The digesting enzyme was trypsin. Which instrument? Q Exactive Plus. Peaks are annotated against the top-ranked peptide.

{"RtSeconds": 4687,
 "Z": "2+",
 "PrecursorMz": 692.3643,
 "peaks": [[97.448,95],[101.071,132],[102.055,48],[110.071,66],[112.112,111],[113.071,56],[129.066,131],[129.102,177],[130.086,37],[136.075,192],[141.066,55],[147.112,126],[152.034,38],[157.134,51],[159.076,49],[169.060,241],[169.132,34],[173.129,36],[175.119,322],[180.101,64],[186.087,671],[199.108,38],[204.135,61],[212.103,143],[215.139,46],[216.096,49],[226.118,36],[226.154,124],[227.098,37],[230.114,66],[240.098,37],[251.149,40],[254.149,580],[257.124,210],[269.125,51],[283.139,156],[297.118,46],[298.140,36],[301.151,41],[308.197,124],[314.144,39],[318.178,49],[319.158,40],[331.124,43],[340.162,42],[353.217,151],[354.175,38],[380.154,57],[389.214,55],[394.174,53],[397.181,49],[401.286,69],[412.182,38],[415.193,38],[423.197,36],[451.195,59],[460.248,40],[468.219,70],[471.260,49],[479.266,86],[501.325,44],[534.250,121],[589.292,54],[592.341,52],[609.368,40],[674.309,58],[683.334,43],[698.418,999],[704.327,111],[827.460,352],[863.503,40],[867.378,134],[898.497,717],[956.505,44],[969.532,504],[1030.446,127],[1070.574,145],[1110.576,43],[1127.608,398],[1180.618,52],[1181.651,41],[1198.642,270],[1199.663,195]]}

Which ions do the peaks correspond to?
[(175.119, "y1 +R"), (401.286, "y3 +LI"), (698.418, "y6 +PAE"), (827.460, "y7 +E"), (898.497, "y8 +A"), (969.532, "y9 +A"), (1070.574, "y10 +T"), (1127.608, "y11 +G"), (1198.642, "y12 +A"), (186.087, "b2 +GQ"), (257.124, "b3 +A"), (314.144, "b4 +G"), (415.193, "b5 +T"), (1110.576, "y11-NH3"), (1180.618, "y12-H2O"), (169.060, "b2-NH3"), (240.098, "b3-NH3"), (297.118, "b4-NH3"), (397.181, "b5-H2O"), (468.219, "b6-H2O"), (129.066, "int AG"), (141.066, "int GT-H2O"), (159.076, "int GT"), (212.103, "int AGT-H2O"), (230.114, "int AGT"), (298.140, "int AEP"), (301.151, "int AGTA"), (101.071, "immonium Q"), (102.055, "immonium E")]

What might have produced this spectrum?
1. GQAGTAAEPAELIR (very high)

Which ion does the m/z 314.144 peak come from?
That peak, m/z 314.144, is b4: the first 4 residues (GQAG), charge 1+.

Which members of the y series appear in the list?
y1, y3, y6, y7, y8, y9, y10, y11 and y12.